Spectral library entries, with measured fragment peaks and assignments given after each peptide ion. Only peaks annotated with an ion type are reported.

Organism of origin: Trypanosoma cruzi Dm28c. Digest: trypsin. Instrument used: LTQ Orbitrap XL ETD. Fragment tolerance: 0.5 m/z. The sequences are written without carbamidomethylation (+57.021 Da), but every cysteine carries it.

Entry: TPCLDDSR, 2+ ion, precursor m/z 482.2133
262.19  98 y(2); 359.05  13 b(3); 377.21  19 y(3);
383.35  47 y(6)^2; 431.83  100 y(7)^2; 492.31  35 y(4);
605.38  29 y(5); 702.33  64 b(6); 703.41  14 b(6)+i;
765.41  36 y(6)
Match probability: 0.99

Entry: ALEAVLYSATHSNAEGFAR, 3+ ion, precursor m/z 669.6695
385.28  10 b(4); 450.17  22 y(4); 484.26  14 b(5);
494.89  12 y(9)^2; 545.39  10 y(10)^2; 571.78  8 y(11)-H2O^2;
579.32  22 y(5); 597.34  21 b(6); 598.47  8 b(6)+i;
615.40  9 y(12)-H2O^2; 624.50  44 y(12)^2; 706.02  75 y(13)^2;
714.92  33 b(14)^2; 760.45  12 b(7); 762.59  100 y(14)^2;
779.66  19 b(15)^2; 812.09  28 y(15)^2; 847.60  38 y(16)^2;
912.11  55 y(17)^2
Match probability: 0.99